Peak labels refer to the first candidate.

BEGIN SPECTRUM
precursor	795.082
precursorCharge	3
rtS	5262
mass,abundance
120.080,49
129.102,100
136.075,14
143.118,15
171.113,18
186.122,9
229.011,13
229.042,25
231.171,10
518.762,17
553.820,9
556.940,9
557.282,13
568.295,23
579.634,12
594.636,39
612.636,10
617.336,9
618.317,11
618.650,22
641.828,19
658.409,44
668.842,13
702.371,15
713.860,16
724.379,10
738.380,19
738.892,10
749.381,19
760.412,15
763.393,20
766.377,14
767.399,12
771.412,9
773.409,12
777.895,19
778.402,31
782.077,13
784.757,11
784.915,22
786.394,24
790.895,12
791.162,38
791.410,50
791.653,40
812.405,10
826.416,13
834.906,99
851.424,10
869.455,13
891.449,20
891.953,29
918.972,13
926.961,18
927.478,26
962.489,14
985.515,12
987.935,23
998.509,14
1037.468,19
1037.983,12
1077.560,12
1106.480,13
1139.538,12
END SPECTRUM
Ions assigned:
mz,ion
834.906,b17^2
120.080,Imm-F
778.402,b16^2 isotope
891.953,b18^2 isotope
568.295,b11^2
891.449,b18^2
777.895,b16^2
641.828,b12^2
749.381,b15^2
926.961,b19^2
518.762,b10^2
713.860,b14^2
962.489,b20^2
869.455,y10-17
851.424,b7
231.171,y2
Top candidate: KEQASH(+57.02)LGGAVFSGAGNIAAATGLV
Probability correct: 0.50
Next best: KE(+57.02)QASHLGGAVFSGAGNIAAATGLV, probability 0.20; K(+57.02)EQASHLGGAVFSGAGNIAAATGLV, probability 0.05; (+57.02)-KEQASHLGGAVFSGAGNIAAATGLV, probability 0.05
Neutral mass: 2382.224 Da

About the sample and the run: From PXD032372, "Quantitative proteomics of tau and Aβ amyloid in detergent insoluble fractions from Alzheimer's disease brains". This one is from Homo sapiens. Sarkosyl-insoluble pellets from frontal cortex of Alzheimer's disease brains were analysed by quantitative proteomics to measure amyloid-beta and tau peptides and their modifications. All runs are from AD brains; there is no control group. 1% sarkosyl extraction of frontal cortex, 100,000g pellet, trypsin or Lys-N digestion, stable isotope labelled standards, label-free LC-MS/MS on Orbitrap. Sample details: material: frontal cortex; clinical group: Alzheimer's disease. Digestion of the proteins employed Lys-N. The measurements used Orbitrap Eclipse as the mass spectrometer and HCD for fragmentation.